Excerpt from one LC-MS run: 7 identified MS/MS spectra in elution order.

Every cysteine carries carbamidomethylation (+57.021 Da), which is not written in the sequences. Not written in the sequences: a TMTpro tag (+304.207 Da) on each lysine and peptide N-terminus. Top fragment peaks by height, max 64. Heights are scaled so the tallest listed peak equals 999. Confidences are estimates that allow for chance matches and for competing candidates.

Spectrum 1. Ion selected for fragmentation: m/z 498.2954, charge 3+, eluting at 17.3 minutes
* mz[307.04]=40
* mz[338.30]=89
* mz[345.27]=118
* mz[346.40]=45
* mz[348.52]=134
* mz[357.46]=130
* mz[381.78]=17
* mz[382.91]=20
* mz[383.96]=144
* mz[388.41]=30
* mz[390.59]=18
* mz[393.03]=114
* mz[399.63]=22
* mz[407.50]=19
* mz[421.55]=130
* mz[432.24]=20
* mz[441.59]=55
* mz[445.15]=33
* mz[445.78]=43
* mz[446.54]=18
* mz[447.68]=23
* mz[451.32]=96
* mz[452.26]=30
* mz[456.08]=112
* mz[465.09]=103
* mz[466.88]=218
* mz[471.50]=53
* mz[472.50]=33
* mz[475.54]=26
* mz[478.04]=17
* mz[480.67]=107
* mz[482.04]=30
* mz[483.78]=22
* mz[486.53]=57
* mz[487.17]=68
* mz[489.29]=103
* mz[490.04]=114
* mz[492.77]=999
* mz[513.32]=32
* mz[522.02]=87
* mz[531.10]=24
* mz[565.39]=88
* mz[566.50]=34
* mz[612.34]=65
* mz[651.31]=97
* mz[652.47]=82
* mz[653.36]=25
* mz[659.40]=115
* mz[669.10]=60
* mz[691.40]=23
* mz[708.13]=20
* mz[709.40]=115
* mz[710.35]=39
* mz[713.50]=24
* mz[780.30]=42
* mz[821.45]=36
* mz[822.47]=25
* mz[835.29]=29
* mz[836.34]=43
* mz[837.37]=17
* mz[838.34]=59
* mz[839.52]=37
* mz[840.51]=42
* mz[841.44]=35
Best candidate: GHITAGSNK - 99%
Matched intensity: 25% | Bond coverage: 6 of 8
Assignments: y1 +K = 451.32, y2 +N = 565.39, y4 +GS = 709.40, b3 +GHI = 612.34, b4 +T = 713.50, b4^2 = 357.46, b5^2 +A = 393.03, b6^2 +G = 421.55, b7^2 +S = 465.09, b8^2 +N = 522.02, b5-18^2 = 383.96, y1 isotope = 452.26, y4 isotope = 710.35

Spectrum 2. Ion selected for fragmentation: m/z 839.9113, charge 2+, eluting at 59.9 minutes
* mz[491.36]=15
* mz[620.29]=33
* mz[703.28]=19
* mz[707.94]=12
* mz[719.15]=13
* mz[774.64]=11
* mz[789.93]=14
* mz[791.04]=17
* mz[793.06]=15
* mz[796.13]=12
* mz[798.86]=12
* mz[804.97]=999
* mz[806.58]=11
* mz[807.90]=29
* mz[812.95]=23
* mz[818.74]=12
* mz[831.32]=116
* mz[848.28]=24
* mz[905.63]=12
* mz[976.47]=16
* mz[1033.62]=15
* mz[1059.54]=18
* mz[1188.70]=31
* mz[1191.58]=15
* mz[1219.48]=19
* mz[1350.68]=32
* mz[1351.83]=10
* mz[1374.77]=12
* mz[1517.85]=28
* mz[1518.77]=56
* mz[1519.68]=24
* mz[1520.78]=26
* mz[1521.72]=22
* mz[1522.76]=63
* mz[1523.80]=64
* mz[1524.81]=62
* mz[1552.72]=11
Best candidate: GEEVEGAGWMPGR - 90%
Matched intensity: 8% | Bond coverage: 5 of 12
Assignments: y11 = 1188.70, b3 +GEE = 620.29, b5 +VE = 848.28, b7 +GA = 976.47, b10 +GWM = 1350.68, b10 isotope = 1351.83

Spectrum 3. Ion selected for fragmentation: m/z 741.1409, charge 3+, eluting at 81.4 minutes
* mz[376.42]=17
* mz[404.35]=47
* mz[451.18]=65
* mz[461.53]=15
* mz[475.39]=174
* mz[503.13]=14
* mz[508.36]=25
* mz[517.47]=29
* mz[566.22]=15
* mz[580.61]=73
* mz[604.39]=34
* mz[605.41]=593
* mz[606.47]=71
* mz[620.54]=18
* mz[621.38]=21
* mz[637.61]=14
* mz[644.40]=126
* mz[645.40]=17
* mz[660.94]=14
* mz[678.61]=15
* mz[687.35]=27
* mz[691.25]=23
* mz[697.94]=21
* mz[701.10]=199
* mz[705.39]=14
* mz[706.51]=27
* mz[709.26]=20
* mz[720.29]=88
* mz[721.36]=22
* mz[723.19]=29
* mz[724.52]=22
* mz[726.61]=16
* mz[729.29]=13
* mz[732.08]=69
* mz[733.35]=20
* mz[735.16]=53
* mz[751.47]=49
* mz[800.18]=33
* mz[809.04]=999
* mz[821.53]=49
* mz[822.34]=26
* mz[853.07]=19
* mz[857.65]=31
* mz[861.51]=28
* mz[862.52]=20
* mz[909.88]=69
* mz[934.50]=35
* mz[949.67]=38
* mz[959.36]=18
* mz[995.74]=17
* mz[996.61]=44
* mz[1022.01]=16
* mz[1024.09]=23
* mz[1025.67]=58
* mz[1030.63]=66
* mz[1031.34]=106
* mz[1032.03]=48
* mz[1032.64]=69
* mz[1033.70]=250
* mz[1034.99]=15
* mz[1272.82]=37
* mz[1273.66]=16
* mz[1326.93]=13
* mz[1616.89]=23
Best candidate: VLKPIQLTDPGK - 99%
Matched intensity: 68% | Bond coverage: 10 of 11
Assignments: y1 +K = 451.18, y2 +G = 508.36, y3 +P = 605.41, y4 +D = 720.29, y5 +T = 821.53, y6 +L = 934.50, y9 +PIQ = 1272.82, y11^2 +LK = 909.88, b1 +V = 404.35, b2 +L = 517.47, b3 +K = 949.67, b3^2 = 475.39, b5^2 +PI = 580.61, b6^2 +Q = 644.40, b7^2 +L = 701.10, b8^2 +T = 751.47, b9 +D = 1616.89, b9^2 = 809.04, b10^2 +P = 857.65, b9-18^2 = 800.18, y3 isotope = 606.47, y4 isotope = 721.36, y5 isotope = 822.34, y9 isotope = 1273.66

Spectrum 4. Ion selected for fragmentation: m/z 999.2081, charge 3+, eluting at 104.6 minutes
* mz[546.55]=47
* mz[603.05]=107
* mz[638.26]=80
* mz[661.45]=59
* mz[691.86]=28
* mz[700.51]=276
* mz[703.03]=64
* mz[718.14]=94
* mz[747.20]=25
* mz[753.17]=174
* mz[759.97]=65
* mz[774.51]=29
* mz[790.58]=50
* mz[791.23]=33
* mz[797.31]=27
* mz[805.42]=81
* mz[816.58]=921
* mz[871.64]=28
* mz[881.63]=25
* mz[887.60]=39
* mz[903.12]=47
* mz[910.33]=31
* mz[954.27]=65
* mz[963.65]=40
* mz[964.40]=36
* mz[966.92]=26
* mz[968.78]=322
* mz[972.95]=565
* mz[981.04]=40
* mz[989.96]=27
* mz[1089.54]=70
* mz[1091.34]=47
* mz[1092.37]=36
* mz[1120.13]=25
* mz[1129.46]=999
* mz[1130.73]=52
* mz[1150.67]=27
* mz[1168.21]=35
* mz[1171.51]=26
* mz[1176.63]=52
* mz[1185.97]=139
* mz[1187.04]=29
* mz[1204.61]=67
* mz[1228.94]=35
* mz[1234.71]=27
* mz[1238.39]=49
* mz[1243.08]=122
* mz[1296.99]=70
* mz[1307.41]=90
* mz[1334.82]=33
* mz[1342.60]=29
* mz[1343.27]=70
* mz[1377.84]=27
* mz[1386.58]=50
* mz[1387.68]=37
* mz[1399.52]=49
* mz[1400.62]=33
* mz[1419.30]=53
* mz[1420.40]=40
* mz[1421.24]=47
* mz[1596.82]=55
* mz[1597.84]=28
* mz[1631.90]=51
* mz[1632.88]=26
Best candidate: VYETYESPLPIPFGQDHGPLK - 90%
Matched intensity: 12% | Bond coverage: 6 of 20
Assignments: y3 +PLK = 661.45, y10^2 = 700.51, y12^2 +PI = 805.42, y15^2 +SPL = 954.27, y18^2 +TYE = 1150.67, b6 = 1089.54, b7 +S = 1176.63, b11 = 1596.82, b18^2 = 1168.21, b11 isotope = 1597.84

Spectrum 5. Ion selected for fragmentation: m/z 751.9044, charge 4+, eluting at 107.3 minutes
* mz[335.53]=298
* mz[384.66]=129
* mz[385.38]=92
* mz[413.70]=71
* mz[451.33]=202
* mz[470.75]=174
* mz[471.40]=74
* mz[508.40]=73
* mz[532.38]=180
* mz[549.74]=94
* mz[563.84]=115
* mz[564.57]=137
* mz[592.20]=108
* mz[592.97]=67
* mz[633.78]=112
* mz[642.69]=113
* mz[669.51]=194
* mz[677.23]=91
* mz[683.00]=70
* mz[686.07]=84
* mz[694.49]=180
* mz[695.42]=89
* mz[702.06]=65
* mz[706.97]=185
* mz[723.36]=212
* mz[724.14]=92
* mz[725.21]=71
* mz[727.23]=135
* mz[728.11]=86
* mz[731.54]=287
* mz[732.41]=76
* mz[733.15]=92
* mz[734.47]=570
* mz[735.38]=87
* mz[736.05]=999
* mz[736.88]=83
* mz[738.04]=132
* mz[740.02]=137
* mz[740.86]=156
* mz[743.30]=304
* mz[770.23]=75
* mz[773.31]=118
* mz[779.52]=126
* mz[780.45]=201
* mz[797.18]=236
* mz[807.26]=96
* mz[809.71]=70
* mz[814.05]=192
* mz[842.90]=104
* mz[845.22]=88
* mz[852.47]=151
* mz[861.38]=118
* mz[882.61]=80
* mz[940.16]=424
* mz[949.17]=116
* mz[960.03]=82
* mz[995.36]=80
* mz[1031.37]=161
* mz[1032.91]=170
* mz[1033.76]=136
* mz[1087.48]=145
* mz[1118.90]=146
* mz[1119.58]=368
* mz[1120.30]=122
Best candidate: LNHVGDWGTQFGM(+15.99)LIAHLQDK - 99%
Matched intensity: 31% | Bond coverage: 12 of 20
Assignments: y1 +K = 451.33, y3 +QD = 694.49, y6^2 +AHL = 508.40, y10^2 = 723.36, y11^2 +F = 797.18, y12^2 +Q = 861.38, y14^2 +GT = 940.16, b2 +LN = 532.38, b3 +H = 669.51, b3^2 = 335.53, b6^2 +VGD = 470.75, b7^2 +W = 563.84, b10^2 +GTQ = 706.97, b11^2 +F = 780.45, b13^2 +GM(+15.99) = 882.61, b16^2 +LIA = 1031.37, y3 isotope = 695.42

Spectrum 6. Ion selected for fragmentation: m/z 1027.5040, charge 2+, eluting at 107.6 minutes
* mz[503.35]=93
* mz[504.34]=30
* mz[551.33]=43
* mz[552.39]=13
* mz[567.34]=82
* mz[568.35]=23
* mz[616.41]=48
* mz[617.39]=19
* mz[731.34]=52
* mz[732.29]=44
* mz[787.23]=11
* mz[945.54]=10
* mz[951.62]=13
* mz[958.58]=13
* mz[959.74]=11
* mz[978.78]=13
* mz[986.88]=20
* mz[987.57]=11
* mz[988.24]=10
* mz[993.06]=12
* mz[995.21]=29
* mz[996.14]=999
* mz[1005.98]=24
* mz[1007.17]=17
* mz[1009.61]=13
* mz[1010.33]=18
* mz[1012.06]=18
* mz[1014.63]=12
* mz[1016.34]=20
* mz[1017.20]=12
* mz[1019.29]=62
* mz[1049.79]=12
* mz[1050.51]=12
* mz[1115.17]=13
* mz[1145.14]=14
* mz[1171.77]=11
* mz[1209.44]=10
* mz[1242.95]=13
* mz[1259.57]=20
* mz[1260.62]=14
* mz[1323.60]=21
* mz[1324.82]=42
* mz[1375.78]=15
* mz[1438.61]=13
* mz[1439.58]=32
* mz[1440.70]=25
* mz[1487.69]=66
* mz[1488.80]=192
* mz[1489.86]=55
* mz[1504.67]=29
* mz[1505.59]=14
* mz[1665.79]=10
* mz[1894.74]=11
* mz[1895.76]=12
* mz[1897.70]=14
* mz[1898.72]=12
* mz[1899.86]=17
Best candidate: M(+15.99)DPMNIWDDIITNR - 85%
Matched intensity: 19% | Bond coverage: 5 of 13
Assignments: y4 = 503.35, y5 +I = 616.41, y6 +D = 731.34, y10 = 1259.57, y12 +PM = 1487.69, b2 +M(+15.99)D = 567.34, b8 = 1323.60, y4 isotope = 504.34, b2 isotope = 568.35, y5 isotope = 617.39, y10 isotope = 1260.62

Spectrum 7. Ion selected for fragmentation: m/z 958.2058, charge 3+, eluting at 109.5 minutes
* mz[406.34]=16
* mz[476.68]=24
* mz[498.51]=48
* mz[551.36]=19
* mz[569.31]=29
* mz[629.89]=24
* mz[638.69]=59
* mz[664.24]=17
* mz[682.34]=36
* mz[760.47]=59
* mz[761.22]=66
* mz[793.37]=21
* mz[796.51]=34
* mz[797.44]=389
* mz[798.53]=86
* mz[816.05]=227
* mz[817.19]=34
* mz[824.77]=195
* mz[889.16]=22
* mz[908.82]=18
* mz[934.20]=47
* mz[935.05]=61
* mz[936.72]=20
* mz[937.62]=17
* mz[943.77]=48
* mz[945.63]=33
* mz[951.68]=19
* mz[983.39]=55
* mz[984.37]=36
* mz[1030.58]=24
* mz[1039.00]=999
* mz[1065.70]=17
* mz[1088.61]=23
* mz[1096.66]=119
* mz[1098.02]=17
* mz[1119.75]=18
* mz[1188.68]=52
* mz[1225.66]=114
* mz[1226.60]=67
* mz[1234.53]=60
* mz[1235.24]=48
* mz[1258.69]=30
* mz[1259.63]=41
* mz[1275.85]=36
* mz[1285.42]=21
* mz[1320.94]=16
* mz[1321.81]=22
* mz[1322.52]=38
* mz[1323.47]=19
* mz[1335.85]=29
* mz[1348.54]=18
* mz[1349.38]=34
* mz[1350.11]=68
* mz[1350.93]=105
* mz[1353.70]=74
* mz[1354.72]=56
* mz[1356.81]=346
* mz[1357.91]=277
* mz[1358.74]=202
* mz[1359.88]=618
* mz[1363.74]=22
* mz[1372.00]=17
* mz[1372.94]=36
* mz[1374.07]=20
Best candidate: TYLDWLEQPFPGAVPSLRPLLR - 99%
Matched intensity: 44% | Bond coverage: 8 of 21
Assignments: y12 = 1275.85, y14^2 +PF = 760.47, y15^2 +Q = 824.77, y16^2 +E = 889.16, y17^2 +L = 945.63, y18^2 +W = 1039.00, b2 +TY = 569.31, b3 +L = 682.34, b4 +D = 797.44, b5 +W = 983.39, b6 +L = 1096.66, b7 +E = 1225.66, b8 +Q = 1353.70, b4 isotope = 798.53, b5 isotope = 984.37, b7 isotope = 1226.60, b8 isotope = 1354.72

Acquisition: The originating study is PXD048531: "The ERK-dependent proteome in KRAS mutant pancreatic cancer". Derived from Homo sapiens. Recorded for this sample: material: cultured cells; health: pancreatic ductal adenocarcinoma (KRAS mutant); extract: total peptides (global proteome); multiplexed conditions: SCH772984 1 uM vs vehicle (DMSO), 1 h and 24 h; fraction: 8. Protease for the digest: trypsin. The spectra come from Orbitrap Fusion Lumos, and fragmentation was by CID. Low-resolution MS/MS; allow 0.5 m/z on fragment masses.